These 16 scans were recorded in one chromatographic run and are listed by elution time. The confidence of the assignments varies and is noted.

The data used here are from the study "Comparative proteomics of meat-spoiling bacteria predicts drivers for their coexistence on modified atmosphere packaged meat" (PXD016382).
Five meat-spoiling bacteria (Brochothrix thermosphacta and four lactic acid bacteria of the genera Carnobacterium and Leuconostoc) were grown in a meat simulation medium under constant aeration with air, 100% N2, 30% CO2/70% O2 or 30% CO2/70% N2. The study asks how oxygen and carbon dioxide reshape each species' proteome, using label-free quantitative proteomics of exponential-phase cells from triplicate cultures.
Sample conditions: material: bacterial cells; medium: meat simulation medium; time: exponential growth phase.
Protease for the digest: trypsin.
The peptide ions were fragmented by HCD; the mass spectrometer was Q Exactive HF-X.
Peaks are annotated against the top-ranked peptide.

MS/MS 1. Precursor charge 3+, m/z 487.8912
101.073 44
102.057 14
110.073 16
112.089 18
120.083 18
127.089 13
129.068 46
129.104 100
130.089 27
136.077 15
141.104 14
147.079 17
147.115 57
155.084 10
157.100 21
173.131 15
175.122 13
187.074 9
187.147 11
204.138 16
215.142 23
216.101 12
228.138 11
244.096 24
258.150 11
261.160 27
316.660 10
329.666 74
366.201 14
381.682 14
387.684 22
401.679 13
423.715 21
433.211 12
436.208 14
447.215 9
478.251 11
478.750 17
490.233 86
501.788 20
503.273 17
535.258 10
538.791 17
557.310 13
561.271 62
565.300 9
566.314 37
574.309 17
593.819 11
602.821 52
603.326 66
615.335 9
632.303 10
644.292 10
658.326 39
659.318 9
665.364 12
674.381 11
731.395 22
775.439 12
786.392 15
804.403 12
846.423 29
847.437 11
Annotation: {"147.115": "y1", "130.089": "y1-NH3", "244.096": "b3-H2O", "147.079": "a2", "136.077": "imm. Y", "258.150": "y2-H2O", "644.292": "y10²⁺", "535.258": "y4"}
Call: SSSQYMKDQMEK
Reliability: highly likely
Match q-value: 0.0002

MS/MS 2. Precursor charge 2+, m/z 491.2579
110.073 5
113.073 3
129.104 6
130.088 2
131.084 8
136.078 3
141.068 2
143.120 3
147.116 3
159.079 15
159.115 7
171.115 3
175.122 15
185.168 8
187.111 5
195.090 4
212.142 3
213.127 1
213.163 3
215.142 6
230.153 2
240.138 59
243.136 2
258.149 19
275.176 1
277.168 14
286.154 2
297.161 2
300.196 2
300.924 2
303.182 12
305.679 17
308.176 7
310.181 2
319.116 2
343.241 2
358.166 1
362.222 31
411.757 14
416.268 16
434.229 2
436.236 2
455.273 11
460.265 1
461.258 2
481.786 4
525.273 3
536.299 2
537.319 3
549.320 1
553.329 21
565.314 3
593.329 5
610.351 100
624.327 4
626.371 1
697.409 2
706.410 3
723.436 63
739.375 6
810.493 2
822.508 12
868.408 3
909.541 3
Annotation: {"215.142": "a2", "129.104": "y1-H2O", "739.375": "y6", "624.327": "y5", "147.116": "y1", "868.408": "y7", "136.078": "imm. Y", "525.273": "y4", "243.136": "b2", "310.181": "y2", "130.088": "y1-NH3", "358.166": "b3"}
Call: LEDVSQYK
Reliability: highly likely
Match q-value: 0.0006
Another precursor seems to contribute: ASVLGHIQR, charge 2, m/z 490.79; its peaks: b2 159.079, y1 175.122, b3 258.149, y2 303.182, y3 416.268, y4 553.329, b6 565.314, y5 610.351, y6 723.436, y7 822.508, y8 909.541

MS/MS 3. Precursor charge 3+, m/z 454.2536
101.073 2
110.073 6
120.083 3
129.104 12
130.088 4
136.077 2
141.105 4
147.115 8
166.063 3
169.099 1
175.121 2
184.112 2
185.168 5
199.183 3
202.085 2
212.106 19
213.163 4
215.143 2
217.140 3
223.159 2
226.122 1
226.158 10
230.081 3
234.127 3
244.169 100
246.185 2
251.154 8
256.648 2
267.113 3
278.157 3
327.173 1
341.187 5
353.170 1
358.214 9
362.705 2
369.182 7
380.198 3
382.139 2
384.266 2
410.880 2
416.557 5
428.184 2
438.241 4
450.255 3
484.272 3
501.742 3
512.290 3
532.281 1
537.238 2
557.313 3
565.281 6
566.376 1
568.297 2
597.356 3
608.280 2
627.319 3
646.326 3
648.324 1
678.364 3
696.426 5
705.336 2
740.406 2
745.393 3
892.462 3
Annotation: {"129.104": "y1-H2O", "251.154": "b2", "147.115": "y1", "110.073": "imm. H", "416.557": "y10³⁺", "130.088": "y1-NH3", "380.198": "b3", "627.319": "y5", "512.290": "y4", "246.185": "y2", "740.406": "y6", "223.159": "a2", "256.648": "y4²⁺", "101.073": "imm. Q"}
Call: LHELQLDHEVK
Reliability: highly likely
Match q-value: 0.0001

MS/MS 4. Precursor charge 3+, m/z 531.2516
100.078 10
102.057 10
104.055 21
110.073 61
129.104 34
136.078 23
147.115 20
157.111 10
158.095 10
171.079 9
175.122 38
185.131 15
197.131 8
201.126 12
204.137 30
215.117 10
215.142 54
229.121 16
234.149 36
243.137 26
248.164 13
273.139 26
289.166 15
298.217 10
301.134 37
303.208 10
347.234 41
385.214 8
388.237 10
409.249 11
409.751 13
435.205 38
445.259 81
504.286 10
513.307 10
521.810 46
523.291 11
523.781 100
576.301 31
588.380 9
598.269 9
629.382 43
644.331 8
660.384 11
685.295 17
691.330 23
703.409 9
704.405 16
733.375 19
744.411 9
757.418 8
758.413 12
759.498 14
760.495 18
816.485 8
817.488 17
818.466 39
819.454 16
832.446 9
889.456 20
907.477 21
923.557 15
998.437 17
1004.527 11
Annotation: {"445.259": "y4", "110.073": "imm. H", "175.122": "y1", "576.301": "y5", "136.078": "imm. Y", "691.330": "y6", "104.055": "imm. M", "998.437": "b9-H2O", "289.166": "y2", "157.111": "y1-H2O", "388.237": "y3", "158.095": "y1-NH3", "102.057": "a1", "598.269": "b5-H2O"}
Call: ESVYHSPTDMGVNR
Reliability: highly likely
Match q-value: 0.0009

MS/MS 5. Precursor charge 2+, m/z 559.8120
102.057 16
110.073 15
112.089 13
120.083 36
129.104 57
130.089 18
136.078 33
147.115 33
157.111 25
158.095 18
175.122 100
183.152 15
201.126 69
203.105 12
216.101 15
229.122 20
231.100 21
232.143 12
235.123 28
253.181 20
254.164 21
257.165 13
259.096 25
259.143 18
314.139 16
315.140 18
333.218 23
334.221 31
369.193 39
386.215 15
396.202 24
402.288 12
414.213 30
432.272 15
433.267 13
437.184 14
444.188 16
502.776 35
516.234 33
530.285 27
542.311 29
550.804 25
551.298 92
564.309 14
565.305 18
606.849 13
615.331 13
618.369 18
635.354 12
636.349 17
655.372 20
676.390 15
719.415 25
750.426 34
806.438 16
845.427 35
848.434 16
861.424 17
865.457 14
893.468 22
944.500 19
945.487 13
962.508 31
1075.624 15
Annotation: {"175.122": "y1", "551.298": "precursor-NH3²⁺", "369.193": "b3", "120.083": "imm. F", "845.427": "b7", "750.426": "y6", "962.508": "y8", "414.213": "b7-H2O²⁺", "550.804": "precursor-H2O²⁺", "157.111": "y1-H2O", "254.164": "b2", "944.500": "b8", "158.095": "y1-NH3", "848.434": "y7-NH3", "102.057": "imm. E", "865.457": "y7", "257.165": "y2-NH3", "112.089": "imm. R-NH3", "945.487": "y8-NH3"}
Call: RPDEVTFVR
Reliability: almost certain
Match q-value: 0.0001

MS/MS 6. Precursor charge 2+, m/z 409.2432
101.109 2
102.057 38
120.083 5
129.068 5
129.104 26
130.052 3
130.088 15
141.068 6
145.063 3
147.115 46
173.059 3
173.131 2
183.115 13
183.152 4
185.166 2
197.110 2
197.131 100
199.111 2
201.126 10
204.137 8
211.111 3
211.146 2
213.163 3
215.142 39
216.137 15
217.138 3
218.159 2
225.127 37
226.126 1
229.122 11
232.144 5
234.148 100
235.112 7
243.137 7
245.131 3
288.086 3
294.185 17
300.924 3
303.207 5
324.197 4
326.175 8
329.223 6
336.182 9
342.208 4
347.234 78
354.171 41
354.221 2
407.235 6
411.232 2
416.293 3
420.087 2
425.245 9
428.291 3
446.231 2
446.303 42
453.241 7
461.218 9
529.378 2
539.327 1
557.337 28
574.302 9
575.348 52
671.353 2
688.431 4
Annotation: {"234.148": "y2", "347.234": "y3", "575.348": "y5", "147.115": "y1", "446.303": "y4", "354.171": "b3-H2O", "215.142": "a2", "102.057": "a1", "225.127": "b2-H2O", "557.337": "y5-H2O", "129.104": "y1-H2O", "130.088": "y1-NH3", "216.137": "y2-H2O", "183.115": "internal LS-H2O", "229.122": "internal EV", "201.126": "internal LS", "453.241": "b4-H2O", "243.137": "b2", "329.223": "y3-H2O", "324.197": "internal LEV-H2O", "342.208": "internal LEV", "688.431": "y6", "211.111": "internal EV-H2O", "217.138": "y2-H2O 13C", "428.291": "y4-H2O", "213.163": "internal VL", "185.166": "internal VL-CO", "101.109": "imm. K", "173.131": "internal LS-CO"}
Call: ELEVLSK
Reliability: almost certain
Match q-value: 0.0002

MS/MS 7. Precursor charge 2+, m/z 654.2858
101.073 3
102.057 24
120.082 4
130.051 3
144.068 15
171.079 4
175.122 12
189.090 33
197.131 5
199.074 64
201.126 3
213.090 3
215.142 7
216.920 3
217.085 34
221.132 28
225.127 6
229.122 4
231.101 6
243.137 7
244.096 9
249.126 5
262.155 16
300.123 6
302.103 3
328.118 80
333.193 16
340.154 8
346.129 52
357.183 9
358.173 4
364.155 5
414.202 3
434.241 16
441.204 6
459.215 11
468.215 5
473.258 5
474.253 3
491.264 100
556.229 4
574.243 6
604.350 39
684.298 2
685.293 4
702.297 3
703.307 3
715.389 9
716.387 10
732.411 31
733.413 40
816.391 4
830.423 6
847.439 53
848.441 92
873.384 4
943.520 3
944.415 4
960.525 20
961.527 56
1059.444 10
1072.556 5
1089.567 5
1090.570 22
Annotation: {"221.132": "a2", "1059.444": "y9", "249.126": "b2", "364.155": "b3", "120.082": "imm. F", "944.415": "y8"}
Call: TFDASDYEMTK
Reliability: about even

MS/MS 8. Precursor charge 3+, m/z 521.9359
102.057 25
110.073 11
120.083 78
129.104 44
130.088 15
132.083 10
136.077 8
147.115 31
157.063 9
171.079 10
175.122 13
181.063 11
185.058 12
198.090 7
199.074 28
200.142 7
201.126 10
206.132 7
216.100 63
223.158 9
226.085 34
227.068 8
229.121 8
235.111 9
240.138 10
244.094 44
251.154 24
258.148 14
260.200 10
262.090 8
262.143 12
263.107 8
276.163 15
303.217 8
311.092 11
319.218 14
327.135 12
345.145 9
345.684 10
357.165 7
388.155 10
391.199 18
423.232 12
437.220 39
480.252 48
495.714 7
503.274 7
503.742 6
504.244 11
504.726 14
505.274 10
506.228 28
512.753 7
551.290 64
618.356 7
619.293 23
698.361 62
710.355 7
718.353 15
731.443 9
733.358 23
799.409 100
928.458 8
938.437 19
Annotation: {"506.228": "y4", "102.057": "imm. E", "733.358": "y6", "391.199": "y3", "718.353": "b6", "258.148": "b2", "175.122": "y1", "240.138": "b2-H2O", "928.458": "b8-NH3"}
Call: KEVM[+15.9949]DVLNIDSER
Reliability: highly likely
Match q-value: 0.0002
Another precursor seems to contribute: NETFAGFEK, charge 2, m/z 521.75; its peaks: y1 147.115, b2 244.094, b3 345.145, y3 423.232, y4 480.252, y5 551.290, y6 698.361, y7 799.409

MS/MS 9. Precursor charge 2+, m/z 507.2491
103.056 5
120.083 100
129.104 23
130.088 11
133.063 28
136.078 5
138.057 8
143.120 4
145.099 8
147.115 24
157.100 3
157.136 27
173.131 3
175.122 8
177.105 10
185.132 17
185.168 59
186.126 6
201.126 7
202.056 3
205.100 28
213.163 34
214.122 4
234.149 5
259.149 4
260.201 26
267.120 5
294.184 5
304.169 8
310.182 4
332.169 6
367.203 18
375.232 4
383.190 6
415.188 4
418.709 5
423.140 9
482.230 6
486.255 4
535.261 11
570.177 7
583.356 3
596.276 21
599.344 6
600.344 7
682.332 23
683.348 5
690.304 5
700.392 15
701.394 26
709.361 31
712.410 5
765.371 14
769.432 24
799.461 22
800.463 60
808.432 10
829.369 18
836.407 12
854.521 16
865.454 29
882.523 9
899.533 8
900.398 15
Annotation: {"120.083": "imm. F", "157.136": "a2", "260.201": "y2", "147.115": "y1", "129.104": "y1-H2O", "682.332": "y5", "829.369": "y6", "185.132": "b2", "765.371": "y6-CH4SO", "836.407": "y7-CH4SO", "130.088": "y1-NH3", "535.261": "y4", "423.140": "internal FC[+57.0215]D", "304.169": "a3", "570.177": "internal M[+15.9949]FC[+57.0215]D", "383.190": "y6-CH4SO²⁺", "332.169": "b3", "690.304": "b6-CH4SO", "415.188": "y6²⁺", "375.232": "y3"}
Call: LAM[+15.9949]FC[+57.0215]DIK
Reliability: almost certain
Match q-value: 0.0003
Another precursor seems to contribute: FGVINDGYK, charge 2, m/z 506.77; its peaks: b2 205.100, y2 310.182, y3 367.203, y4 482.230, y5 596.276, y6 709.361, y7 808.432, y8 865.454

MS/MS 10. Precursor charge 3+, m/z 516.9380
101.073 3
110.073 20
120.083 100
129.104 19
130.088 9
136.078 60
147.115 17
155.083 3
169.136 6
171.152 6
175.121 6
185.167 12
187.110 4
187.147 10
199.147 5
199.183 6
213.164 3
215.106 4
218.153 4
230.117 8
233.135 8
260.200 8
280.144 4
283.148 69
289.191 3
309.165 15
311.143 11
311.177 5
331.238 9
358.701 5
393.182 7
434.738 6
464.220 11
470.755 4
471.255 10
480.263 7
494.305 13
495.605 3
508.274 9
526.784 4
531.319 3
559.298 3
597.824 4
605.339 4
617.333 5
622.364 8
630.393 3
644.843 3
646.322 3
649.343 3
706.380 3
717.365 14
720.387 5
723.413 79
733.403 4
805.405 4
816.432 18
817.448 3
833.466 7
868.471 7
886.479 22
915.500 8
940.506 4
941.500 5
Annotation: {"136.078": "imm. Y", "110.073": "imm. H", "129.104": "y1-H2O", "147.115": "y1", "130.088": "y1-NH3", "233.135": "a2", "218.153": "y2", "644.843": "y12²⁺", "630.393": "y6", "289.191": "y3", "495.605": "precursor-CH4SO³⁺", "531.319": "y5"}
Call: M[+15.9949]LGDYHSVVIEAAK
Reliability: highly likely
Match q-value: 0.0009
Another precursor seems to contribute: QAGVAAHVVAEINDR, charge 3, m/z 517.28; its peaks: y1 175.121, y5 646.322, y6 717.365, y7 816.432, y8 915.500

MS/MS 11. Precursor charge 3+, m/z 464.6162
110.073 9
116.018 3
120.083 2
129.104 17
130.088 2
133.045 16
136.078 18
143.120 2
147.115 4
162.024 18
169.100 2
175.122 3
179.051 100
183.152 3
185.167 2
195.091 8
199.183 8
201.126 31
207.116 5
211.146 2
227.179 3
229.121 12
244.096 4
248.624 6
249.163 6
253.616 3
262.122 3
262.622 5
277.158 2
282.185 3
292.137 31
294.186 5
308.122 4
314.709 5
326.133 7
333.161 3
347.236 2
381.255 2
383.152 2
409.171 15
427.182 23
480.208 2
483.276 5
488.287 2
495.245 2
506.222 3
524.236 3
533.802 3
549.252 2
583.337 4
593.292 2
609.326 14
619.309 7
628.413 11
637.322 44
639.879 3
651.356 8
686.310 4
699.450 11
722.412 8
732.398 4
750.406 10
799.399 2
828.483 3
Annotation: {"129.104": "y1-H2O", "110.073": "imm. H", "199.183": "a2", "483.276": "y8²⁺", "147.115": "y1", "583.337": "y10²⁺", "227.179": "b2", "533.802": "y9²⁺", "639.879": "y11²⁺", "828.483": "y7", "120.083": "imm. F", "130.088": "y1-NH3"}
Call: ILVTHGHLFNIK
Reliability: highly likely
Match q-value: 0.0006

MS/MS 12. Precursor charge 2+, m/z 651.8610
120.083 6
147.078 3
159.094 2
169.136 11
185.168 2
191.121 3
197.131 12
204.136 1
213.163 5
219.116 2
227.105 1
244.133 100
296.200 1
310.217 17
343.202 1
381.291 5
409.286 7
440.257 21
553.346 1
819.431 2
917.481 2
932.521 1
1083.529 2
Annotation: {"819.431": "y7", "932.521": "y8"}
Call: AGIELSNETQLK
Reliability: about even

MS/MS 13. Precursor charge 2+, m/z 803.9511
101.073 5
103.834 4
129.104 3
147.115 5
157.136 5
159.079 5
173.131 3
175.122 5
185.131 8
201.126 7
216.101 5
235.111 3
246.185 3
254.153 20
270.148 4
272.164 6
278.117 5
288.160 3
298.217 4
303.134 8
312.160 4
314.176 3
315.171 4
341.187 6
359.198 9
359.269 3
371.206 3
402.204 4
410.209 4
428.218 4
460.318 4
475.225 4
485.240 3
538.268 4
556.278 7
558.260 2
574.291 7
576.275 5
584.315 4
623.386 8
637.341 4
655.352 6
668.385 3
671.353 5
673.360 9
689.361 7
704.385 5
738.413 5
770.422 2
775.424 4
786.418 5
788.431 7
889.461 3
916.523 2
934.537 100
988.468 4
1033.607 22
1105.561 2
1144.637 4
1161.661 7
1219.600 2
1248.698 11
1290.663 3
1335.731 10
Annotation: {"934.537": "y8", "1033.607": "y9", "254.153": "b3-H2O", "1248.698": "y11", "1335.731": "y12", "359.198": "b4", "673.360": "b7", "623.386": "y5", "303.134": "internal SSQ", "689.361": "internal PVDYTL", "574.291": "b6", "201.126": "internal SL", "556.278": "b6-H2O", "1161.661": "y10", "655.352": "b7-H2O", "272.164": "b3", "341.187": "b4-H2O", "101.073": "imm. Q", "159.079": "b2", "216.101": "internal SQ", "147.115": "y1", "738.413": "y6", "576.275": "internal PVDYT", "460.318": "y4", "312.160": "internal PVD", "402.204": "internal SSQV", "1144.637": "y10-NH3", "315.171": "internal SQV", "270.148": "internal SLS-H2O", "428.218": "b5-H2O", "475.225": "internal PVDY", "173.131": "internal SL-CO", "246.185": "y2", "288.160": "internal SLS", "129.104": "y1-H2O", "359.269": "y3", "916.523": "y8-H2O", "770.422": "b8"}
Call: ASLSSQVPVDYTLVK
Reliability: almost certain
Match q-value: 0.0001

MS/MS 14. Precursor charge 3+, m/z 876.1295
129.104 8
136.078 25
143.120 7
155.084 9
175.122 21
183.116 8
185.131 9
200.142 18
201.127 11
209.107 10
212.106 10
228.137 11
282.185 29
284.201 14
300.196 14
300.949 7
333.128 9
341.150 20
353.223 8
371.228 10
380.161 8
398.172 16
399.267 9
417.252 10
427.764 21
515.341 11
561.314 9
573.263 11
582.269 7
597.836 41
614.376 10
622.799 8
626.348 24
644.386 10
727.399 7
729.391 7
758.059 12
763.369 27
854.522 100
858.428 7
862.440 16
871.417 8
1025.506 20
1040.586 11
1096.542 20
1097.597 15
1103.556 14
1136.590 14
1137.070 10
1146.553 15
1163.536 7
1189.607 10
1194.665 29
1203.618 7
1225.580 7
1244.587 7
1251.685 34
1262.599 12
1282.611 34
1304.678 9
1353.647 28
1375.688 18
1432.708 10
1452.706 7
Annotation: {"854.522": "y7", "597.836": "y11²⁺", "1251.685": "y12", "1194.665": "y11", "136.078": "imm. Y", "626.348": "y12²⁺", "175.122": "y1", "427.764": "y7²⁺", "341.150": "internal PGGE", "1375.688": "b12", "200.142": "internal VQ-CO", "1262.599": "b11", "1040.586": "y9", "573.263": "b10-H2O²⁺", "228.137": "internal VQ", "515.341": "y4", "644.386": "y5", "212.106": "internal GPG", "1432.708": "b13", "155.084": "internal GP", "333.128": "b3", "622.799": "b11-H2O²⁺", "582.269": "b10²⁺", "1244.587": "b11-H2O", "1163.536": "b10"}
Call: ANM[+15.9949]YQSLHTTVIGPGGEPLEVQIR
Reliability: highly likely
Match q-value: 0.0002
Another precursor seems to contribute: VTVVAGEAYVGEDSSIR, charge 2, m/z 876.46; its peaks: b2 201.127, b3 300.196, b4 399.267, y7 763.369, y8 862.440, y9 1025.506, y10 1096.542, y11 1225.580, y12 1282.611, y13 1353.647

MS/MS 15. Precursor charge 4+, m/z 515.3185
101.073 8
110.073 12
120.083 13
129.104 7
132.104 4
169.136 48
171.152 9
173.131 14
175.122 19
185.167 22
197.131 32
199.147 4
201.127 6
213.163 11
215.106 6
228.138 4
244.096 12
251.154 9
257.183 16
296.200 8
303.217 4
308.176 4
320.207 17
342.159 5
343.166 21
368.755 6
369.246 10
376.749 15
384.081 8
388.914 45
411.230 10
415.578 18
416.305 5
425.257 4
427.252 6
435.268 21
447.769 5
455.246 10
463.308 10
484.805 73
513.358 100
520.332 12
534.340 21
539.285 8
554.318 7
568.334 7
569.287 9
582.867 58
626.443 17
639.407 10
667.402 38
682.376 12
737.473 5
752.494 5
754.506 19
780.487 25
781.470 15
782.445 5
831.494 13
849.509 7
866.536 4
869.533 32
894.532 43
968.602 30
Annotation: {"513.358": "y4", "484.805": "y8²⁺", "582.867": "y10²⁺", "169.136": "internal PV-CO", "388.914": "y10³⁺", "894.532": "b8", "667.402": "b6", "197.131": "internal PV", "869.533": "y7", "968.602": "y8", "780.487": "b7", "185.167": "a2", "534.340": "y9²⁺", "435.268": "y7²⁺", "343.166": "internal VDQ", "754.506": "y6", "175.122": "y1", "626.443": "y5", "257.183": "y4²⁺", "120.083": "imm. F", "110.073": "imm. H", "244.096": "internal DQ", "520.332": "b5", "213.163": "b2", "455.246": "internal IHGF", "411.230": "internal PVVD", "639.407": "a6", "463.308": "b4", "369.246": "y6-NH3²⁺", "251.154": "internal IH", "171.152": "internal VV-CO", "101.073": "imm. Q", "296.200": "internal PVV", "215.106": "internal VD", "447.769": "b8²⁺", "342.159": "internal HGF", "752.494": "a7", "737.473": "y6-NH3", "416.305": "y3", "308.176": "internal IHG", "866.536": "a8", "199.147": "internal VV", "303.217": "y2", "228.138": "internal LN"}
Call: LVIHGFLNPVVDQLPIKR
Reliability: almost certain
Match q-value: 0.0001

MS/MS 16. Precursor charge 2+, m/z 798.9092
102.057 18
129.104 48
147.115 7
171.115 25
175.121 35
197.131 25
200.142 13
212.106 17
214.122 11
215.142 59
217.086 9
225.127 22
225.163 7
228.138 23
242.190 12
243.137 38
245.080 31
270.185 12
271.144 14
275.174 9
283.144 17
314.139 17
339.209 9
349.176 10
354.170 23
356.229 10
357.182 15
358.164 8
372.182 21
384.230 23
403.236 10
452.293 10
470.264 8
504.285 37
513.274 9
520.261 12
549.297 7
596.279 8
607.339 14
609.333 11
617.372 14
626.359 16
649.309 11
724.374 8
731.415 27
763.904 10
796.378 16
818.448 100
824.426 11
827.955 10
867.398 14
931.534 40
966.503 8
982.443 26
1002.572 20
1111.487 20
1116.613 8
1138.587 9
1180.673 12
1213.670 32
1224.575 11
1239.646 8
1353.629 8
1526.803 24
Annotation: {"129.104": "y1-H2O", "245.080": "b2", "102.057": "imm. E", "824.426": "y7", "349.176": "y3", "217.086": "a2", "1138.587": "y10", "1239.646": "y11", "358.164": "b3", "147.115": "y1", "549.297": "y5"}
Call: DELTNSLFQTVSDK
Reliability: highly likely
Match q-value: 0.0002
Another precursor seems to contribute: IGVNLELKPTDPNALSNITLDR, charge 3, m/z 798.45; its peaks: b2 171.115, y1 175.121, b3 270.185, b4 384.230, y3 403.236, y4 504.285, y5 617.372, b6 626.359, y6 731.415, y7 818.448, y8 931.534, y9 1002.572, y10 1116.613, b11 1180.673, y11 1213.670, y14 1526.803